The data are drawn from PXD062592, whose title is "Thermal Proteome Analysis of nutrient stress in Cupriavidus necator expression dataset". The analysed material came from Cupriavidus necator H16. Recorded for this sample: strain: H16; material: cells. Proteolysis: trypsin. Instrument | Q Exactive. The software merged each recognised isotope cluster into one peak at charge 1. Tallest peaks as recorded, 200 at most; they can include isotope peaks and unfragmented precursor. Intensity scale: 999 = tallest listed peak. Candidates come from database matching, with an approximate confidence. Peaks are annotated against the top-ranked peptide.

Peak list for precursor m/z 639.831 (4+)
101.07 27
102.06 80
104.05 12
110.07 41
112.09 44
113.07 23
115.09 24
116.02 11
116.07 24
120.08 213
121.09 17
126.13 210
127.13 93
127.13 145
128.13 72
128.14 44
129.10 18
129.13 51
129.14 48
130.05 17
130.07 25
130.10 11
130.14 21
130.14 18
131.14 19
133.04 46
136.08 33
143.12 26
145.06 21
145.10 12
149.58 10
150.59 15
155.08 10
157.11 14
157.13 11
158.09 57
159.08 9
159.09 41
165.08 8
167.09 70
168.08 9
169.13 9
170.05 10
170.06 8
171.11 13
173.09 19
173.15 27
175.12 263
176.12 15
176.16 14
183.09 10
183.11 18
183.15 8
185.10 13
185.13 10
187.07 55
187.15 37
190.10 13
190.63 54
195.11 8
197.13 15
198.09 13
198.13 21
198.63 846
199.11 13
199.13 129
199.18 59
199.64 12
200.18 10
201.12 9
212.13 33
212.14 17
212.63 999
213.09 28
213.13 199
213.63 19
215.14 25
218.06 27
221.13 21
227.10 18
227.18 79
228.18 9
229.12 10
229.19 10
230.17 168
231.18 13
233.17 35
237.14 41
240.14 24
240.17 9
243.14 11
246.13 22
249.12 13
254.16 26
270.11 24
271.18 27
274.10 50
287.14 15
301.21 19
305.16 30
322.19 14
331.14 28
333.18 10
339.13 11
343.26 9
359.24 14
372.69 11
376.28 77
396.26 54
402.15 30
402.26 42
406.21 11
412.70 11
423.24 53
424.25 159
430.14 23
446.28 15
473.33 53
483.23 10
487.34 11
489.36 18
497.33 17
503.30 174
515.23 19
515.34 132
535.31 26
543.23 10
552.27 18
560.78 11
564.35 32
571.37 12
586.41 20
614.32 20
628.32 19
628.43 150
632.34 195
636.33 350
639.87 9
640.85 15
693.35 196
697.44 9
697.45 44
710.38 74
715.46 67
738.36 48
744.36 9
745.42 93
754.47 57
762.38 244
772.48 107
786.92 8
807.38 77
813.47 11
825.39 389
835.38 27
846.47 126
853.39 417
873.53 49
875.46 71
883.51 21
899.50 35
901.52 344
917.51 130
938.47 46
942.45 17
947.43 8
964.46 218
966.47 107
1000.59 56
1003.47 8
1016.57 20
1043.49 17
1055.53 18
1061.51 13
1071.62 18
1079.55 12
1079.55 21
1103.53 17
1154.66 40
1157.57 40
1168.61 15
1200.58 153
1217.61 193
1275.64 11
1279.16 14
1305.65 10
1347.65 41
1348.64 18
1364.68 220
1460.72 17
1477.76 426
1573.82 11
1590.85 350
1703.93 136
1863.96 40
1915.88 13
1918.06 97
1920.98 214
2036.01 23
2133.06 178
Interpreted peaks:
m/z 175.12: y1
m/z 322.19: y2
m/z 423.24: y3
m/z 552.27: y4
m/z 738.36: y5
m/z 964.46: y7
m/z 560.78: y8++
m/z 1217.61: y9
m/z 1364.68: y10
m/z 1477.76: y11
m/z 1590.85: y12
m/z 1703.93: y13
m/z 1863.96: y14
m/z 1920.98: y15
m/z 2036.01: y16
m/z 2133.06: y17
m/z 424.25: b1
m/z 212.63: b1++
m/z 636.33: b3
m/z 693.35: b4
m/z 853.39: b5
m/z 966.47: b6
m/z 1079.55: b7
m/z 157.11: y1-H2O
m/z 158.09: y1-NH3
m/z 305.16: y2-NH3
m/z 406.21: y3-NH3
m/z 947.43: y7-NH3
m/z 1103.53: y8-NH3
m/z 1200.58: y9-NH3
m/z 1347.65: y10-NH3
m/z 1460.72: y11-NH3
m/z 1573.82: y12-NH3
m/z 786.92: y12-H2O++
m/z 503.30: b2-H2O
m/z 835.38: b5-H2O
m/z 396.26: a1
m/z 825.39: a5
m/z 938.47: a6
m/z 199.11: int PE-CO
m/z 199.18: int LL-CO
m/z 213.09: int PD
m/z 218.06: int GC[Carbamidomethyl]
m/z 221.13: int TF-CO
m/z 227.10: int PE
m/z 227.18: int LL
m/z 249.12: int TF
m/z 254.16: int PR
m/z 270.11: int PDG
m/z 331.14: int GC[Carbamidomethyl]L
m/z 430.14: int PDGC[Carbamidomethyl]
m/z 543.23: int PDGC[Carbamidomethyl]L
m/z 102.06: immonium E
m/z 110.07: immonium H
m/z 112.09: immonium R-NH3
m/z 120.08: immonium F
m/z 133.04: immonium C(cam)
m/z 159.09: immonium W
m/z 230.17: tag ion
m/z 126.13: reporter
m/z 127.13: reporter
m/z 127.13: reporter
m/z 128.13: reporter
m/z 128.14: reporter
m/z 129.13: reporter
m/z 129.14: reporter
m/z 130.14: reporter
m/z 130.14: reporter
m/z 131.14: reporter
m/z 121.09: immonium F isotope
m/z 176.12: y1 isotope
m/z 200.18: int LL-CO isotope
m/z 213.13: b1++ isotope
m/z 213.63: b1++ 2nd isotope
m/z 228.18: int LL isotope
m/z 231.18: tag ion isotope
Ranking:
#1 [TMT6plex]-H[Carbamidomethyl]PDGC[Carbamidomethyl]LLLFPRPEWETFR - highly likely
Mods: a TMT 6/10/11-plex tag on the N-terminus, carbamidomethylation on H1 and carbamidomethylation on C5; Elemental formula: C115[13C]4H175N30[15N]O30S; Matched intensity: 60%; Bonds covered: 16 of 17; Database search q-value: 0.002; Protein match: Transcriptional regulator MraZ (mraZ, A0AAE6DH78); Position in protein: 39-56; Observed mass: 2555.295 Da; Residues the ladder does not order: P12-E13